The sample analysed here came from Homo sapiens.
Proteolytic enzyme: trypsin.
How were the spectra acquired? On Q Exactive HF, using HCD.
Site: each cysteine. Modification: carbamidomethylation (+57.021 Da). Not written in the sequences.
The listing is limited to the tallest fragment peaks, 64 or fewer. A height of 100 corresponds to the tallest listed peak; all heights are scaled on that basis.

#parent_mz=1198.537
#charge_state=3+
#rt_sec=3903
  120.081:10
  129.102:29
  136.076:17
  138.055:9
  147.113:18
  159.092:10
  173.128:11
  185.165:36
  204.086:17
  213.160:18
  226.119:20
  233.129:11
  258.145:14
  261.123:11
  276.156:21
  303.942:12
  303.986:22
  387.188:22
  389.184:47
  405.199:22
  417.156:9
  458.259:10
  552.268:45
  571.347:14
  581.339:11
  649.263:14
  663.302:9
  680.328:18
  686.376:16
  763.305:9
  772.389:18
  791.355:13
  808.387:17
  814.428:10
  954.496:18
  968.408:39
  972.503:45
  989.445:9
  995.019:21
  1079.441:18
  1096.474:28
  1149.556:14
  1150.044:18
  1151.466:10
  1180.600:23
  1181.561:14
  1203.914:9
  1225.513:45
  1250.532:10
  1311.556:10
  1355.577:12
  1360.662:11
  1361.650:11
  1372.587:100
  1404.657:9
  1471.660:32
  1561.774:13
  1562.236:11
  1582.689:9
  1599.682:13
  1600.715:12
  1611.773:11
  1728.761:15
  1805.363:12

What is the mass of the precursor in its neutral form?
The neutral mass is 3592.589 Da, from (m/z − 1.00728) × 3.

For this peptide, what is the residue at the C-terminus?
Lysine (K).

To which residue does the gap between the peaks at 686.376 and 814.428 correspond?
Observed difference: 128.052. Matching residue: glutamine (Q). Residue mass: 128.059.

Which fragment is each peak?
y10 (1372.587) | int(PQY) (389.184) | b9 (972.503) | y4 (552.268) | y9 (1225.513) | y7 (968.408) | y11 (1471.660) | y1-H2O (129.102) | y8 (1096.474) | b11-NH3 (1180.600) | y3 (405.199) | y3-H2O (387.188) | y2 (276.156) | int(PQ) (226.119) | b9-H2O (954.496) | y5 (680.328) | y1 (147.113) | y8-NH3 (1079.441) | y6 (808.387) | imm Y (136.076) | b6 (686.376) | y13 (1728.761) | b5 (571.347) | y2-H2O (258.145) | int(PQYME) (649.263) | y6-NH3 (791.355) | b12 (1360.662) | a2 (173.128) | y20^2 (1311.556) | b4 (458.259) | b7 (814.428) | imm F (120.081) | y12-NH3 (1582.689) | y5-NH3 (663.302) | int(PQYMEN) (763.305) | b17-NH3^2 (989.445) | int(QCQ) (417.156)

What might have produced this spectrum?
- SLKELDQGTPQYMENMEQVFEQCQQFEEK (0.99)